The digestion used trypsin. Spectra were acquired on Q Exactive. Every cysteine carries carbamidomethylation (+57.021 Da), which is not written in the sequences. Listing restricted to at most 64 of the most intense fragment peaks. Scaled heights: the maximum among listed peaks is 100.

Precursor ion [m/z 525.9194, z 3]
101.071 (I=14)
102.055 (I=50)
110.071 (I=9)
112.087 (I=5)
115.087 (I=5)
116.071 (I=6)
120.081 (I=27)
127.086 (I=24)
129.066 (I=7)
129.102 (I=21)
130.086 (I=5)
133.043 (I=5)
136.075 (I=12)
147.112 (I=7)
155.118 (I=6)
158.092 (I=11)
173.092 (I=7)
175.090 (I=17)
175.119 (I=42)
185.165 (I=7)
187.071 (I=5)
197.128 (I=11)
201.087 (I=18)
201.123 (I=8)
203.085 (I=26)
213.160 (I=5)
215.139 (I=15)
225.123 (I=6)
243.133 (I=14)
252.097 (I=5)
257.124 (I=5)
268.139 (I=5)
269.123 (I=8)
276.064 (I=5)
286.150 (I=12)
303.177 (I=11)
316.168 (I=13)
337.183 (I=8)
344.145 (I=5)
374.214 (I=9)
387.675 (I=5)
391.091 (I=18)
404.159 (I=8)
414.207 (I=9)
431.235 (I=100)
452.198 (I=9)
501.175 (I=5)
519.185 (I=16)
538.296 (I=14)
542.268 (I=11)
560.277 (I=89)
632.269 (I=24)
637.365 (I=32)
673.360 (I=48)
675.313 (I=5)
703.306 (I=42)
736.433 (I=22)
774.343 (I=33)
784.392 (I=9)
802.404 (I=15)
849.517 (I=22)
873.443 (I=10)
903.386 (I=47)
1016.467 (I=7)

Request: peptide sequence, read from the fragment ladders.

Given a precursor m/z of 525.9194 and a charge of 3+, the neutral mass equals 1574.736 Da.

For the y series, read from the C-terminus and start from water plus a proton (19.018):
y1 175.119: +156.101 = R
y2 303.177: +128.058 = Q
y3 374.214: +71.037 = A
y4 431.235: +57.021 = G
y5 560.277: +129.042 = E
y6 673.360: +113.083 = L/I
y7 802.404: +129.044 = E
y8 873.443: +71.039 = A
Final y -> MH+: 702.30 = residues not identified by this step

Stepping through the b ions from the N-terminus, beginning from a proton (1.007):
b(n) 404.159: +403.152 = residues not identified by this step
b(n) 519.185: +115.026 = D
b(n) 632.269: +113.084 = L/I
b(n) 703.306: +71.037 = A
b(n) 774.343: +71.037 = A
b(n) 903.386: +129.043 = E
b(n) 1016.467: +113.081 = L/I

These singly charged ions give only part of the sequence: <403.152>DLAAELEGAQR. L is written for L/I.

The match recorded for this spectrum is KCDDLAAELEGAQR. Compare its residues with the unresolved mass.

The gap of 403.152 is KC(+57.02)D, calculated 403.153.
The whole peptide comes to 1574.736 Da, against 1574.736 measured.

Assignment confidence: 0.99
Peak identities: {"101.071": "immonium Q", "102.055": "immonium E", "112.087": "immonium R-NH3", "129.066": "int(GA)", "133.043": "immonium C(cam)", "158.092": "y1-NH3", "173.092": "int(AE-CO)", "175.119": "y1", "187.071": "int(EG)", "201.087": "int(AE)", "215.139": "int(EL-CO)", "225.123": "int(EL-H2O)", "243.133": "int(EL)", "257.124": "int(GAQ)", "276.064": "int(CD)", "286.150": "y2-NH3", "303.177": "y2", "337.183": "y6^2", "344.145": "int(DDL)", "374.214": "y3", "387.675": "b7^2", "391.091": "int(CDD)", "404.159": "b3", "414.207": "y4-NH3", "431.235": "y4", "452.198": "b8^2", "501.175": "b4-H2O", "519.185": "b4", "542.268": "y5-H2O", "560.277": "y5", "632.269": "b5", "673.360": "y6", "675.313": "a6", "703.306": "b6", "774.343": "b7", "784.392": "y7-H2O", "802.404": "y7", "873.443": "y8", "903.386": "b8", "1016.467": "b9"}